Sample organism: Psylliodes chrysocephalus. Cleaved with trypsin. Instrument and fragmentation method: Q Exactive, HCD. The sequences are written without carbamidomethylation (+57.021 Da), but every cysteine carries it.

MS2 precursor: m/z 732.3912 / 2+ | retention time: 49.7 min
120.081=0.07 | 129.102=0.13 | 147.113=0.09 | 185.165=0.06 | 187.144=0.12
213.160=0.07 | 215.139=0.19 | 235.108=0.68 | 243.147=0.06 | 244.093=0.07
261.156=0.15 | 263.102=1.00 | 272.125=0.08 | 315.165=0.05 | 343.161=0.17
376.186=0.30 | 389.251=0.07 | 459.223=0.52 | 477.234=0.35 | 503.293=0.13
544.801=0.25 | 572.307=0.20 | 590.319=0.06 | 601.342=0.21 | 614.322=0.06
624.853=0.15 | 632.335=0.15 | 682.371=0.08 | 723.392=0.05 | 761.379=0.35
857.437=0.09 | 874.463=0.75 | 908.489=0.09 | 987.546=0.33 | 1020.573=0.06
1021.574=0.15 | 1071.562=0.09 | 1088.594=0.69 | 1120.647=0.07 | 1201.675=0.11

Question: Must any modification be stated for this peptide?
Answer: No, there is none to report.

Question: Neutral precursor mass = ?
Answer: The expression (m/z − 1.00728) × 2 evaluates to 1462.768 Da.

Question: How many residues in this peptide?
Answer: Peptide length = 12 residues.

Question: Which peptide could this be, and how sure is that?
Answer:
- DFITILEENKNK, 0.99

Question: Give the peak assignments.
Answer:
imm F: 120.081
y1-H2O: 129.102
y1: 147.113
internal-IT-CO: 187.144
internal-IT: 215.139
a2: 235.108
y2-H2O: 243.147
internal-EN: 244.093
y2: 261.156
b2: 263.102
b3: 376.186
y3: 389.251
b4-H2O: 459.223
b4: 477.234
y4: 503.293
y9²⁺: 544.801
b5-H2O: 572.307
b5: 590.319
y10²⁺: 601.342
y5-H2O: 614.322
y5: 632.335
precursor-H2O²⁺: 723.392
y6: 761.379
y7-NH3: 857.437
y7: 874.463
y8: 987.546
y9-NH3: 1071.562
y9: 1088.594
y10: 1201.675